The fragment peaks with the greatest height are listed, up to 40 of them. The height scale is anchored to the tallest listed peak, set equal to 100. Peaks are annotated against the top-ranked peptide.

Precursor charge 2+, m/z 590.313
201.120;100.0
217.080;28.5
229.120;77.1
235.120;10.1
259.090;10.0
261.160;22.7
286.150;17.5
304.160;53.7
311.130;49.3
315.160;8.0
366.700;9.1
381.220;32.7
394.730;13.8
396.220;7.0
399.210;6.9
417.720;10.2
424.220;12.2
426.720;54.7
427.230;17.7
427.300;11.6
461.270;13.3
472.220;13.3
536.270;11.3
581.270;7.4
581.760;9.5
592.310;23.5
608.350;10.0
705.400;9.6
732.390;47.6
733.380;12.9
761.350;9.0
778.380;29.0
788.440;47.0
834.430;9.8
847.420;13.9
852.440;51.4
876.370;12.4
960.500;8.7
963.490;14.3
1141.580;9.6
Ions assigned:
381.22  y3
608.35  y5
852.44  y7
426.72  y7++
229.12  b2
788.44  y7-CH4SO
201.12  a2
472.22  int(PM(+15.99)NL)
Possible identities: {"DIVPM(+15.99)NLPHK": "55%"}
Observed mass: 1178.611 Da

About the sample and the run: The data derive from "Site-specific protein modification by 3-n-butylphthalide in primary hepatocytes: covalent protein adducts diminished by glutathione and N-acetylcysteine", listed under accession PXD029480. Taxonomy: Rattus norvegicus. The peptides result from digestion with trypsin. The mass spectrometer used for acquisition was Q Exactive HF-X.